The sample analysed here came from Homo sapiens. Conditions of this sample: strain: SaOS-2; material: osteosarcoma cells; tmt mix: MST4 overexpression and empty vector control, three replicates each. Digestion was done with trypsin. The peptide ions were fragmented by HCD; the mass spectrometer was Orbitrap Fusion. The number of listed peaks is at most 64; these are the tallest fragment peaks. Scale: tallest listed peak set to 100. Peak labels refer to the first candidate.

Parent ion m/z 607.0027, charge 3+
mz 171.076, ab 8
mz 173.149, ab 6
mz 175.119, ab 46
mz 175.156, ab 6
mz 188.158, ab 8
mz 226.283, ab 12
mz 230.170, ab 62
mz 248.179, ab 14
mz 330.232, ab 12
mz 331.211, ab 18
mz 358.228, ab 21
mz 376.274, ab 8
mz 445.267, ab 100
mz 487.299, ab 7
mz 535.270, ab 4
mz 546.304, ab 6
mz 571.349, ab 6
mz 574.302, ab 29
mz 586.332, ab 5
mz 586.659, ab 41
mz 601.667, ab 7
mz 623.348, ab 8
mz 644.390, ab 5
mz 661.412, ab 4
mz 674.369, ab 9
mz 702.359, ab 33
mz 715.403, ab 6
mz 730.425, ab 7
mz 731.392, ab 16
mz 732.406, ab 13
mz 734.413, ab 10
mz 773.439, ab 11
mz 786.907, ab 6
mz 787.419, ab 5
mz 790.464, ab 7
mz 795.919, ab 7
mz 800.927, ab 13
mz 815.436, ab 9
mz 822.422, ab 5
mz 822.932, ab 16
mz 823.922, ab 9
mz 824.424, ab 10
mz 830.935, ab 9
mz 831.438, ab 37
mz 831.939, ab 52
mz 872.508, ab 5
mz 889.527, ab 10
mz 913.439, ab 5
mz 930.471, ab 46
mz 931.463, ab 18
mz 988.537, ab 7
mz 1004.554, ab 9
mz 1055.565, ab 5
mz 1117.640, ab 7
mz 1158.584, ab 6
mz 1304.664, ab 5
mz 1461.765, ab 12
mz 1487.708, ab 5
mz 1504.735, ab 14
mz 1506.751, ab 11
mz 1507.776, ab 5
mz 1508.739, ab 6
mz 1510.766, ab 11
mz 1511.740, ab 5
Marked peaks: 445.267 = b2, 230.170 = whole tag, 930.471 = b6, 175.119 = y1, 702.359 = b4, 574.302 = b3, 358.228 = b1, 331.211 = y3^2, 822.932 = b10^2, 731.392 = y10^2, 330.232 = a1, 1461.765 = y10, 773.439 = y4-NH3, 889.527 = y5, 674.369 = a4, 815.436 = b5, 1004.554 = y6, 623.348 = y8^2, 790.464 = y4, 1117.640 = y7, 546.304 = a3, 1158.584 = b8, 644.390 = y3-NH3, 913.439 = b6-NH3, 872.508 = y5-NH3, 661.412 = y3
First choice: [TMT6plex]-QSEQLDVEK[TMT6plex]ER
How sure: confident
Theoretical neutral mass: 1817.9889 Da; Precursor error: -1.4 ppm; Bond coverage: 9 of 10; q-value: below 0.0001; From protein: GRIP and coiled-coil domain-containing protein 2 (GCC2, Q8IWJ2); Location: 1029-1039; Species: Homo sapiens; Observed mass: 1817.986 Da